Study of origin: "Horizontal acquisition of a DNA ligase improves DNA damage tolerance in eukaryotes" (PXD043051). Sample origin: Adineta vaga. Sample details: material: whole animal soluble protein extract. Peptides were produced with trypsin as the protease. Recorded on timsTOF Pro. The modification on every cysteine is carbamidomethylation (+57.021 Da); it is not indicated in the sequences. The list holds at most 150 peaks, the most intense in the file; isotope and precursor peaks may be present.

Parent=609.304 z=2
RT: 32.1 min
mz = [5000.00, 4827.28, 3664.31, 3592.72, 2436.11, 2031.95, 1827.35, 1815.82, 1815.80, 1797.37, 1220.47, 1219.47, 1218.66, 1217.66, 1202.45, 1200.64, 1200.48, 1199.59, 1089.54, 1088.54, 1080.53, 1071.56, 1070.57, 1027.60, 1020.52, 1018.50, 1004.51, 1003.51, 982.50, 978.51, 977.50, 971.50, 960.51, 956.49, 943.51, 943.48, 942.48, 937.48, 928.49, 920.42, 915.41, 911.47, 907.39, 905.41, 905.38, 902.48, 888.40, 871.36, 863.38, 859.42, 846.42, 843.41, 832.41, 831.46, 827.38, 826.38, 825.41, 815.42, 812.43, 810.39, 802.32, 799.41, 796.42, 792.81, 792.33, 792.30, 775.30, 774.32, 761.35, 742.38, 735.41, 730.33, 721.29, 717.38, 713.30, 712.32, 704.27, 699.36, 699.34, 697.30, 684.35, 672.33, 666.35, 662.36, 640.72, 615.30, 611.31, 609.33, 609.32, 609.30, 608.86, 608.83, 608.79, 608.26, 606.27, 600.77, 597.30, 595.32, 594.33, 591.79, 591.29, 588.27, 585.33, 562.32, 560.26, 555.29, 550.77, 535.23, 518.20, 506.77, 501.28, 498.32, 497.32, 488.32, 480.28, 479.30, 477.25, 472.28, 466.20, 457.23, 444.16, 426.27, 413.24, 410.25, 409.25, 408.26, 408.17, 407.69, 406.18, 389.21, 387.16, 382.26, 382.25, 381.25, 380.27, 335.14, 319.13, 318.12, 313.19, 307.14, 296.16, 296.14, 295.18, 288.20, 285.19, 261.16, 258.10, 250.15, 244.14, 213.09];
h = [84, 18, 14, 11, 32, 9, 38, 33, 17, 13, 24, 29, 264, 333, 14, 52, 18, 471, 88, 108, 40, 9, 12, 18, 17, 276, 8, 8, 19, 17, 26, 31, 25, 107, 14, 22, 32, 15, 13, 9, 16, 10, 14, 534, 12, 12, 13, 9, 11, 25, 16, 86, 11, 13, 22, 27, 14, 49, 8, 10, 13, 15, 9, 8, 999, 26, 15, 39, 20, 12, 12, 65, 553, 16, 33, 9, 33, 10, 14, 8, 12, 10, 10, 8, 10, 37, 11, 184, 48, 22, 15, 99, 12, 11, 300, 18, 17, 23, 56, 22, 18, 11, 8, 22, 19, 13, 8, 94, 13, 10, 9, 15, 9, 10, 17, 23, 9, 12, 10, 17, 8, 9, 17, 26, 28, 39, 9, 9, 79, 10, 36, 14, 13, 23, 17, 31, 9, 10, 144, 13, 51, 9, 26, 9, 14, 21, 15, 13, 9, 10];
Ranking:
  QALLADAEACR 99%
Chemical formula: C49H84N16O18S
Backbone bonds with an ion: 7 of 10
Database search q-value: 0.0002
Measured neutral mass: 1216.593 Da
Stretches of unproven order: Q1-A2, A9-R11
Fragment assignments: y3 +ACR (406.18), y4 +E (535.23), y5 +A (606.27), y6 +D (721.29), y7 +A (792.33), y8 +L (905.41), y9 +L (1018.50), b3 +QAL (313.19), b4 +L (426.27), y2-17 (318.12), y4-17 (518.20), y6-17 (704.27), y7-18 (774.32), y7-17 (775.30), b3-18 (295.18), b3-17 (296.16), b4-18 (408.26), b4-17 (409.25), b5-18 (479.30), b6-18 (594.33), a3 (285.19), precursor^2 (609.30)